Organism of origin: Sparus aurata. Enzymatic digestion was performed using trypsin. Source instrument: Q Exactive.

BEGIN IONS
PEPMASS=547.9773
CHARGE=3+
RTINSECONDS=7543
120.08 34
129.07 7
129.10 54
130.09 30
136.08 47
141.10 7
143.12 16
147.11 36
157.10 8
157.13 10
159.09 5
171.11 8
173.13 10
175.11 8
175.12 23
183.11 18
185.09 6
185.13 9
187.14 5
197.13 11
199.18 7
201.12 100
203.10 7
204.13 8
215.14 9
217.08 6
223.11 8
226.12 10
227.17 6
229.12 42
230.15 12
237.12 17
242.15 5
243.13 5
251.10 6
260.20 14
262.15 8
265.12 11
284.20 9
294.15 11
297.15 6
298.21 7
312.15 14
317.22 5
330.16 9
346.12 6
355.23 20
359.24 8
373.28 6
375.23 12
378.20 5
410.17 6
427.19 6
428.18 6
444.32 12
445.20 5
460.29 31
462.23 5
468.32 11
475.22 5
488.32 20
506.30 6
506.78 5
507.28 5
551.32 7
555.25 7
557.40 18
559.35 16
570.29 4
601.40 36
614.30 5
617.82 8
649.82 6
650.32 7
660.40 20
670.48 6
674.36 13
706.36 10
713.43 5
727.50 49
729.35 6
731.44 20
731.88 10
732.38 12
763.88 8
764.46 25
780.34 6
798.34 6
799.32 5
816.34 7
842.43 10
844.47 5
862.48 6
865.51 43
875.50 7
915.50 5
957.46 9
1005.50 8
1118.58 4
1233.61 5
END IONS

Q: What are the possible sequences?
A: QTNTQADGVGIIALLK
Assignment confidence: 0.99
Other possibilities: n/a

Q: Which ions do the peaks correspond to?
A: 129.10 y1-H2O | 130.09 y1-NH3 | 147.11 y1 | 187.14 y3^2+ | 260.20 y2 | 373.28 y3 | 427.19 b4-H2O | 428.18 b4-NH3 | 444.32 y4 | 445.20 b4 | 555.25 b5-H2O | 557.40 y5 | 670.48 y6 | 727.50 y7 | 798.34 b8-H2O | 799.32 b8-NH3 | 816.34 b8

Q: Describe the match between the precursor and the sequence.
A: Error in ppm: +0.2 (calculated m/z 547.9772).

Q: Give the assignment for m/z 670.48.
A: Assignment for m/z 670.48: y6, i.e. the last 6 residues (IIALLK), charge 1+.

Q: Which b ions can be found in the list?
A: b4 and b8.